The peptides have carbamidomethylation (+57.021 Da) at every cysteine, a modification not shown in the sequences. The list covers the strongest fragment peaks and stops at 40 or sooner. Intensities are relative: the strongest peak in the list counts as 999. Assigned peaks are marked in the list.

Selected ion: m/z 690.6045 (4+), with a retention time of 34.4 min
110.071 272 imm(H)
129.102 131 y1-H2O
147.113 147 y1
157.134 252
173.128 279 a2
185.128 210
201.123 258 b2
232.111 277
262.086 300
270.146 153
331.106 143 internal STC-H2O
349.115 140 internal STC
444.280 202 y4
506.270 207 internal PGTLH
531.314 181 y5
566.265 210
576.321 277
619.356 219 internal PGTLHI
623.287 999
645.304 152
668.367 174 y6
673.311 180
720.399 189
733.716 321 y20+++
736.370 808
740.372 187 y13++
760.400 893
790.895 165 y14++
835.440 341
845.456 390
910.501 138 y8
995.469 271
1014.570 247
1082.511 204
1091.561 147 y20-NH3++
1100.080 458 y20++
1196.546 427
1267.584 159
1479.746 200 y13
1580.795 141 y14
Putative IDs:
- ISTCVPGTLHITPNTEQELHSPTVK (prob. 90%)
Modified residues: only the fixed ones
Monoisotopic mass: 2758.3960 Da
Precursor mass error: -2.6 ppm
Explained intensity: 37%
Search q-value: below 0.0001
From protein: POF1B actin binding protein (POF1B, G3X748)
Location: 104-128
Protein's organism: Bos taurus
Stretches of unproven order: I1-S2, T3-V5, P6-I11, P13-Q17, E18-L19, P22-V24

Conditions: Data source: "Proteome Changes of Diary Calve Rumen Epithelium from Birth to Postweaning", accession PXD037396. The sample was obtained from Bos taurus. Experimental condition: strain: Holstein; material: rumen epithelium. Digestion was done with trypsin. Spectra were acquired by HCD fragmentation; the instrument was Q Exactive HF.